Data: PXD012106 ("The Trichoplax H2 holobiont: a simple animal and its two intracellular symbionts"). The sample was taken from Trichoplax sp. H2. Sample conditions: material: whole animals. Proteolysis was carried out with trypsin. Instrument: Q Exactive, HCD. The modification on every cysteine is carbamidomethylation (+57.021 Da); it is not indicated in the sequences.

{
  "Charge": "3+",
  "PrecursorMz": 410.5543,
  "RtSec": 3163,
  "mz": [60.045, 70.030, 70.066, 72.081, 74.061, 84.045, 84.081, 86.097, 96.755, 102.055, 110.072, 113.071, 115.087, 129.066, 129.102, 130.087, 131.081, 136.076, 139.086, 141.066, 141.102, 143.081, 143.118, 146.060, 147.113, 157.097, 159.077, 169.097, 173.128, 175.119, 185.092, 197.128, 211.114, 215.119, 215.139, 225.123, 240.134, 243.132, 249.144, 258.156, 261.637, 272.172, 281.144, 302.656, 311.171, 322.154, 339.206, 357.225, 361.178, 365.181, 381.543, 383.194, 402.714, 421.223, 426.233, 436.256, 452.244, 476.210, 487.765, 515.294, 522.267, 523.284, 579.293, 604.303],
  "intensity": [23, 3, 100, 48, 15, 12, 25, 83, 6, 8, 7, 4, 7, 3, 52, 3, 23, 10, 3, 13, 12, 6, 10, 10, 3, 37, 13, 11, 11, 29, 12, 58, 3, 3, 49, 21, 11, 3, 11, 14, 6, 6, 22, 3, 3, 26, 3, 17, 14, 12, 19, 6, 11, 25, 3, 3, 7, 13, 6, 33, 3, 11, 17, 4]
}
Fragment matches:
ion	m/z
y1	175.12
y3	361.18
y4	476.21
y5	604.30
y5++	302.66
y7++	402.71
y8++	452.24
y9++	487.77
y10++	523.28
y11+++	381.54
b2	185.09
b5	426.23
a1	60.05
a2	157.10
int PAA	240.13
imm P	70.07
imm V	72.08
imm E-H2O	84.05
imm K-NH3	84.08
imm L/I	86.10
imm E	102.06
ID: SPAAVSIKDGER, 0.99
Calculated monoisotopic mass: 1228.6412 Da; Precursor mass error: -0.1 ppm; From protein: Hypoxia up-regulated protein 1 (TRIADDRAFT_33578, B3SCT3); Observed mass: 1228.641 Da; Residues whose order the peaks leave open: S6-I7, G10-E11